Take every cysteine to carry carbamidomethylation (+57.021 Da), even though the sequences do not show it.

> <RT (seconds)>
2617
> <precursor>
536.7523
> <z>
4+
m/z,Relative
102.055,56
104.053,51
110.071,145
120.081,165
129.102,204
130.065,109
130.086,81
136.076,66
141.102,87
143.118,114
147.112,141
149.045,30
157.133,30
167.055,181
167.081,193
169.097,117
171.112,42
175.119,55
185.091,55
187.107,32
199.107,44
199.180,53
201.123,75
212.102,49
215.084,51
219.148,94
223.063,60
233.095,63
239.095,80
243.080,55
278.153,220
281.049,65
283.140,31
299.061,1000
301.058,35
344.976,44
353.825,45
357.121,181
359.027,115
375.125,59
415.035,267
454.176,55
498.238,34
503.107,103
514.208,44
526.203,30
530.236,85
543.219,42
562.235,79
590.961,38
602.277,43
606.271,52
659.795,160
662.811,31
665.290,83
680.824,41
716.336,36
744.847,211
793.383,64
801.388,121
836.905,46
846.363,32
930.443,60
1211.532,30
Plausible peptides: {"EMNPALGIDCLHKGTNDMK": "99%"}
Modifications: only the fixed ones
Molecular formula: C88H146N26O30S3
Cleavages seen: 11 of 18
Precursor neutral mass: 2142.980 Da
Stretches of unproven order: E1-P4, C10-L11, G14-D17
Assignments: 147.11 [y1], 278.15 [y2], 665.29 [y6], 793.38 [y7], 930.44 [y8], 602.28 [y10++], 659.80 [y11++], 716.34 [y12++], 744.85 [y13++], 801.39 [y14++], 836.91 [y15++], 543.22 [b5], 129.10 [y1-H2O], 130.09 [y1-NH3], 243.08 [b2-H2O], 357.12 [b3-H2O], 454.18 [b4-H2O], 102.06 [a1], 233.10 [a2], 283.14 [int NPA], 526.20 [int DCLH], 104.05 [imm(M)], 110.07 [imm(H)]

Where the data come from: The sample material stems from Homo sapiens. Conditions of this sample: material: ejaculated spermatozoa. Protein cleavage by trypsin. The peptide ions were fragmented by HCD.